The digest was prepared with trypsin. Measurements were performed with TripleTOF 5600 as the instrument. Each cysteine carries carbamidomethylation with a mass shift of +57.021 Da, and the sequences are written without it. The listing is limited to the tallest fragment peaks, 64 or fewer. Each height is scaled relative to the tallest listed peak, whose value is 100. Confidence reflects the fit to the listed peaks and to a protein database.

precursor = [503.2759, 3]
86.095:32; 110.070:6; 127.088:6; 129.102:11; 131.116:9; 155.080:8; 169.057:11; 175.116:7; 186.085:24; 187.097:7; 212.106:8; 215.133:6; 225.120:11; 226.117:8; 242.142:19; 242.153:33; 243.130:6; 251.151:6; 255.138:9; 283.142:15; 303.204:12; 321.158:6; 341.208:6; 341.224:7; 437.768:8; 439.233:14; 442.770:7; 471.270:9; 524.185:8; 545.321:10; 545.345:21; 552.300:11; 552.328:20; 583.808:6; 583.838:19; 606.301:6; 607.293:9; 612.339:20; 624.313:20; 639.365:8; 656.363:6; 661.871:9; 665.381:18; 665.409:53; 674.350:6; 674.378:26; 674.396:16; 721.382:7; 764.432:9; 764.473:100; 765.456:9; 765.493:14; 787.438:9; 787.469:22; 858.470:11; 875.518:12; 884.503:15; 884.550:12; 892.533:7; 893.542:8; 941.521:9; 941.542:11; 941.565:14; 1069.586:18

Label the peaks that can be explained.
303.204	y3
545.321	y5
674.378	y6
787.469	y7
884.503	y8
442.770	y8(2+)
941.521	y9
471.270	y9(2+)
1069.586	y11
583.838	y12(2+)
612.339	y13(2+)
661.871	y14(2+)
186.085	b2
439.233	b5
624.313	b8
721.382	b9
129.102	y1-H2O
656.363	y6-H2O
169.057	b2-NH3
606.301	b8-H2O
607.293	b8-NH3
212.106	int. GPG
226.117	int. PGA
283.142	int. GPGA
86.095	L/I immonium

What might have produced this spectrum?
GQVGPGAGPLELEGVK - 0.99

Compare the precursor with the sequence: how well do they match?
Theoretical m/z 503.2753; mass error +1.1 ppm.

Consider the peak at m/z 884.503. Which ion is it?
The ion observed at m/z 884.503 is y8. It represents the last 8 residues (PLELEGVK), charge 1+.